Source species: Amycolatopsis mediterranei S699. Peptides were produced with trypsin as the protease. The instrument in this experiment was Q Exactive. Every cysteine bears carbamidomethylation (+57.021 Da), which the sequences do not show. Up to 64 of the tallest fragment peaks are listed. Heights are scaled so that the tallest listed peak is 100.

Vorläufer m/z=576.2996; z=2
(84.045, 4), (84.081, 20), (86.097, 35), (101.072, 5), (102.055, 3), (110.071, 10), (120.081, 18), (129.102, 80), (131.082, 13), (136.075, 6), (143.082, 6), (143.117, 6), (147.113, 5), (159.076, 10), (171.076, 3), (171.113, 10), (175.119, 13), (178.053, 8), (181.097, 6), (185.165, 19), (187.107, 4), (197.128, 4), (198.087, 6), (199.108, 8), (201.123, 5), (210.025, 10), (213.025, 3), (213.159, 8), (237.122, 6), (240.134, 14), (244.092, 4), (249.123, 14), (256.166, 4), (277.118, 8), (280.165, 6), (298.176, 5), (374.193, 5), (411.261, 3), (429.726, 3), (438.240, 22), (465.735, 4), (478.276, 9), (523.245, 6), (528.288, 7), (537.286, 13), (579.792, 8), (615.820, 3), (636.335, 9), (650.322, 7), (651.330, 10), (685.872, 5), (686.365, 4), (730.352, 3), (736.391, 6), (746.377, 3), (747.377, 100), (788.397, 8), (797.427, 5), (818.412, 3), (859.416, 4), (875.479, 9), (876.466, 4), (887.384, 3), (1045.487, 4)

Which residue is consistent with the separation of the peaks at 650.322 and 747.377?
Observed 97.055, residue mass 97.053, matched to proline (P).

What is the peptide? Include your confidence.
FEKPGDFVGR
How sure: 90%

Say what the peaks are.
84.045 is imm(E-H2O), 84.081 is imm(K-NH3), 102.055 is imm(E), 120.081 is imm(F), 175.119 is y1, 249.123 is a2, 277.118 is b2, 374.193 is y7++, 429.726 is y8-NH3++, 438.240 is y8++, 478.276 is y4, 650.322 is y6, 730.352 is y7-NH3, 747.377 is y7, 875.479 is y8

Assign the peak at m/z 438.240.
The ion y8++ gives the peak at m/z 438.240; it corresponds to the last 8 residues (KPGDFVGR), charge 2+.

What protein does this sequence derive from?
Aminomethyltransferase (gcvT, A0A9R0U761), residues 261 to 270.